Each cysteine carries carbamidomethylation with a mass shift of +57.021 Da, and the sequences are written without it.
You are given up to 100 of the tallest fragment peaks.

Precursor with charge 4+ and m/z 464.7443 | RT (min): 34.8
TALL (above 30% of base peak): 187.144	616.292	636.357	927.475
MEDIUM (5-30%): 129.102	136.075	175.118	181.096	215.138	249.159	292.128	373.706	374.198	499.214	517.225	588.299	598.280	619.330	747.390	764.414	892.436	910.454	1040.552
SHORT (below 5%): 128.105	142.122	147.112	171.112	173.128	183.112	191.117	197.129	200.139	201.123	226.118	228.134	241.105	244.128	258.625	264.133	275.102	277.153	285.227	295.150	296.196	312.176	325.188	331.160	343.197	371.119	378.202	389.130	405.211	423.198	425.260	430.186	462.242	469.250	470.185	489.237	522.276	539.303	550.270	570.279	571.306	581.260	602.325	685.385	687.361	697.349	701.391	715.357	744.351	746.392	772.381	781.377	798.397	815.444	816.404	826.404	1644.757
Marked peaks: 175.118 = y1, 312.176 = y2, 425.260 = y3, 539.303 = y4, 636.357 = y5, 764.414 = y6, 927.475 = y7, 1040.552 = y8, 571.306 = y9^2+, 244.128 = b2, 517.225 = b5, 616.292 = b6, 715.357 = b7, 816.404 = b8, 295.150 = y2-NH3, 522.276 = y4-NH3, 619.330 = y5-NH3, 747.390 = y6-NH3, 374.198 = y6-NH3^2+, 910.454 = y7-NH3, 226.118 = b2-H2O, 499.214 = b5-H2O, 598.280 = b6-H2O, 697.349 = b7-H2O, 798.397 = b8-H2O, 588.299 = a6, 687.361 = a7, 173.128 = internal VT-CO, 183.112 = internal VT-H2O, 187.144 = internal TI-CO, 197.129 = internal TI-H2O, 200.139 = internal NL-CO, 201.123 = internal VT, 215.138 = internal TI, 228.134 = internal NL, 249.159 = internal IY-CO, 264.133 = internal YQ-CO, 277.153 = internal IY, 292.128 = internal YQ, 325.188 = internal PNL, 378.202 = internal TIY, 389.130 = internal DGES, 405.211 = internal IYQ, 462.242 = internal PNLH, 136.075 = immonium Y
Top candidate: KDGESVVTIYQPNLHR
Confidence in the match: 90%
PTMs: none
Calculated monoisotopic mass: 1854.9588 Da
Precursor mass error: -5.8 ppm
Explained intensity: 82%
Bonds covered: 12 of 15
Protein match: Uncharacterized protein (SMACR_01889, A0A8S8ZYN0)
Measured neutral mass: 1854.948 Da
Order not fixed by the main ion series: K1-D2, G3-S5

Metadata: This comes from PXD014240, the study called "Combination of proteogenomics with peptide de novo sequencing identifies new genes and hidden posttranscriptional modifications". Biological source: Sordaria macrospora. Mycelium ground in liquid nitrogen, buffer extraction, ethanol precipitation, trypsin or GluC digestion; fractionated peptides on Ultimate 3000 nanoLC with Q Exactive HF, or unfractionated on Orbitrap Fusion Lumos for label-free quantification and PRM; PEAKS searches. Sample conditions: strain: R19027 (wild type); genotype: wild type; genome: PRJNA391581; material: mycelium; time: 7 days; medium: BMM liquid medium; method: trypsin digestion, pH 8. Digestion protease: trypsin.